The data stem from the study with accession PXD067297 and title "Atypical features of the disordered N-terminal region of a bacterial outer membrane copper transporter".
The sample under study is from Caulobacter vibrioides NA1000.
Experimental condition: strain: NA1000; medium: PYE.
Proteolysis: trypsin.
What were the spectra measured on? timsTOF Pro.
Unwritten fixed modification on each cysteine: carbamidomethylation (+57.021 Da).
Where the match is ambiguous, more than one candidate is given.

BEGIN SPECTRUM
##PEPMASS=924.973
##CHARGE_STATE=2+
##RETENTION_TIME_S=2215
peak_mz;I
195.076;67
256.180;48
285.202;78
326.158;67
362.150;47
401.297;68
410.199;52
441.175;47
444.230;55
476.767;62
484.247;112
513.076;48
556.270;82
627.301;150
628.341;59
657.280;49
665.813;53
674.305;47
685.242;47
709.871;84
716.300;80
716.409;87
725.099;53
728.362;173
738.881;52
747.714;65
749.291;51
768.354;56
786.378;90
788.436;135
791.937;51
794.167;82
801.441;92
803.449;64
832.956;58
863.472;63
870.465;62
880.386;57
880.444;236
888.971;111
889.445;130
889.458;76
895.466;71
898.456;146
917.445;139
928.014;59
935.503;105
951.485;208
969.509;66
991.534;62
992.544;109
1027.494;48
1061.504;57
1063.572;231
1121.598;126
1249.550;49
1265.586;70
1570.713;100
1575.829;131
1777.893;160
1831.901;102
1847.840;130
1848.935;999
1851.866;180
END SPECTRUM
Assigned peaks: [(362.150, "y3"), (880.444, "y8"), (951.485, "y9"), (1121.598, "y11"), (556.270, "b6"), (627.301, "b7"), (728.362, "b8"), (898.456, "b10"), (969.509, "b11"), (1575.829, "y16-NH3"), (410.199, "b5-NH3"), (768.354, "b9-NH3"), (791.937, "b17-H2O++"), (870.465, "a10"), (1848.935, "p")]
Peptide matches:
  NAAGLEATGIAPRPPAIDD (0.75)